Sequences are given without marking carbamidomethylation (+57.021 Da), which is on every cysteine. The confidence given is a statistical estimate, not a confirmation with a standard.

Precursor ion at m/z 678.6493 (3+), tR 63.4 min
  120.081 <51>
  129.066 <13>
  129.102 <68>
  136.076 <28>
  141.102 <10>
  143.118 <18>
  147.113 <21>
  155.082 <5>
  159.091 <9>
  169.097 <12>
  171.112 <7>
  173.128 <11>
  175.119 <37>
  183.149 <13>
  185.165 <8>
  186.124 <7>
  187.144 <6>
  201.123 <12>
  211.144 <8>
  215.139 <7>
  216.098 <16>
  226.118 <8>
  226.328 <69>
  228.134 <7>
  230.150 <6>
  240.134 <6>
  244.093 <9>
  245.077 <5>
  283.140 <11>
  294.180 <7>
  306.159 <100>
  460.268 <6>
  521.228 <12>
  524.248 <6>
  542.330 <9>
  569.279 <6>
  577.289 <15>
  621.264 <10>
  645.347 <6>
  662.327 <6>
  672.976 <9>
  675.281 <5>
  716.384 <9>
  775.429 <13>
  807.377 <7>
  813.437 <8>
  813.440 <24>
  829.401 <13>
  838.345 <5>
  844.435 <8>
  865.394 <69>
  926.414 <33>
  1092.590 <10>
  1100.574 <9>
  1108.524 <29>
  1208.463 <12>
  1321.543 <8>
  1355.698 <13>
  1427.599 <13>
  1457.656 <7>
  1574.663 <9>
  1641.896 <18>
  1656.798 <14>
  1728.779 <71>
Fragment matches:
306.159	y2
1728.779	b15
120.081	imm(F)
175.119	y1
926.414	y7
1108.524	b10
136.076	imm(Y)
577.289	y4
775.429	b7
1427.599	y12
521.228	y8^2
169.097	int(PA)
141.102	int(PA-CO)
621.264	y10-H2O^2
1574.663	y13
672.976	parent-NH3^3
1457.656	b13
807.377	b14^2
460.268	b4
675.281	y5-NH3
838.345	y6-NH3
Matches:
1) FGVRFPAMSDAYDRDMR	99%
Mods: none
Elemental formula: C88H132N26O26S2
Calculated monoisotopic mass: 2032.9248 Da
Source protein: Purine nucleoside phosphorylase (Pnp, P85973)
Species: Rattus norvegicus
Precursor neutral mass: 2032.926 Da
Order not fixed by the main ion series: F1-R4, P6-A7, M8-S9, A11-D13

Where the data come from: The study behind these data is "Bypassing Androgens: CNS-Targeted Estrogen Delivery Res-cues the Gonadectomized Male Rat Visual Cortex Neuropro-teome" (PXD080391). Sample source (organism): Rattus norvegicus. Experimental condition: strain: Brown Norway; material: visual cortex; treatment: orchiectomy. Protease used: trypsin. Instrument: Orbitrap Exploris 480.